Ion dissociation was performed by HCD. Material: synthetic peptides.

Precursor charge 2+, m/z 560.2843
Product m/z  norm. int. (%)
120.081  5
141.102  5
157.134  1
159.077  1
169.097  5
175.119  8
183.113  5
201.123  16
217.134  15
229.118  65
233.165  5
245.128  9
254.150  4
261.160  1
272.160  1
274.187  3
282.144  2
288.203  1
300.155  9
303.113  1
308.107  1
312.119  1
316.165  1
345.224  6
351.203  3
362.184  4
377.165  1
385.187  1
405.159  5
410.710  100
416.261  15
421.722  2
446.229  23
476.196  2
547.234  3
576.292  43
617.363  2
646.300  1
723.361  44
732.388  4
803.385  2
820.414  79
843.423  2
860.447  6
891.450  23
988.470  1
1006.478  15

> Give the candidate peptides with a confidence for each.
LDAPFC[+57.0215]AAVR (0.99)

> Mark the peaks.
imm F (120.081) | int AP-28 (141.102) | int AP (169.097) | y1 (175.119) | a2 (201.123) | int PF-28 (217.134) | b2 (229.118) | int PF (245.128) | a3 (272.160) | y2 (274.187) | b3-18 (282.144) | b3 (300.155) | int C[+57.0215]AA (303.113) | int FC[+57.0215] (308.107) | int APF (316.165) | y3 (345.224) | y6^2 (362.184) | int PFC[+57.0215] (405.159) | y7^2 (410.710) | y4 (416.261) | y8^2 (446.229) | int APFC[+57.0215] (476.196) | int PFC[+57.0215]AA (547.234) | y5 (576.292) | int PFC[+57.0215]AAV (646.300) | y6 (723.361) | y7-17 (803.385) | y7 (820.414) | y8 (891.450) | y9-18 (988.470) | y9 (1006.478)

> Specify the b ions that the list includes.
b2 and b3.

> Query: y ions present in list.
y1, y2, y3, y4, y5, y6, y7, y8 and y9.